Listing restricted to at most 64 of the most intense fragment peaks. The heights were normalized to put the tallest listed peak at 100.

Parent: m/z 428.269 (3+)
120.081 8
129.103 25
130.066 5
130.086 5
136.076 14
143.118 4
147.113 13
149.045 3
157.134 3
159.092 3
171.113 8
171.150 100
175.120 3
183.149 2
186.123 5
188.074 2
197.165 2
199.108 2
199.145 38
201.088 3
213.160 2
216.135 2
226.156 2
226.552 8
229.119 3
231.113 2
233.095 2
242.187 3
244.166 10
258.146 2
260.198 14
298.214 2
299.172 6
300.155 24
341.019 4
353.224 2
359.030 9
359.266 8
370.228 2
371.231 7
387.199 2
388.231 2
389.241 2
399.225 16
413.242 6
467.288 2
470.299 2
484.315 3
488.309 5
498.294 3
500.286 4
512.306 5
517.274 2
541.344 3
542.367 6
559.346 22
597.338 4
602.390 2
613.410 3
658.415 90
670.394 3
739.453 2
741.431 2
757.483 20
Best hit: KLLWEALGKPK
Assignment confidence: 0.90
Next best: none found
Monoisotopic mass: 1281.7809 Da
Intensity explained: 14%
Measured neutral mass: 1281.785 Da
Order not shown by the fragments: K1-L2, L3-E5, L7-K9
What each peak is: 129.10 -> y1-H2O; 130.09 -> y1-NH3; 147.11 -> y1; 159.09 -> imm W; 226.16 -> y2-H2O; 242.19 -> b2; 244.17 -> y2; 512.31 -> y9-H2O++; 542.37 -> y5; 613.41 -> y6; 670.39 -> b5; 741.43 -> b6
Probable second peptide in the scan: VVVAEVLK [z=2] - 199.15 -> b2; 260.20 -> y2; 298.21 -> b3; 359.27 -> y3; 488.31 -> y4; 498.29 -> b5; 559.35 -> y5; 658.42 -> y6; 757.48 -> y7

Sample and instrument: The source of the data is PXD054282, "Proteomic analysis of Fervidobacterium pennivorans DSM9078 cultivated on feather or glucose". The sample analysed here came from Fervidobacterium pennivorans DSM 9078. Experimental condition: strain: DSM 9078; genome: CP003260. Digestion enzyme: trypsin. Measurements were performed with Orbitrap Exploris 480 as the instrument.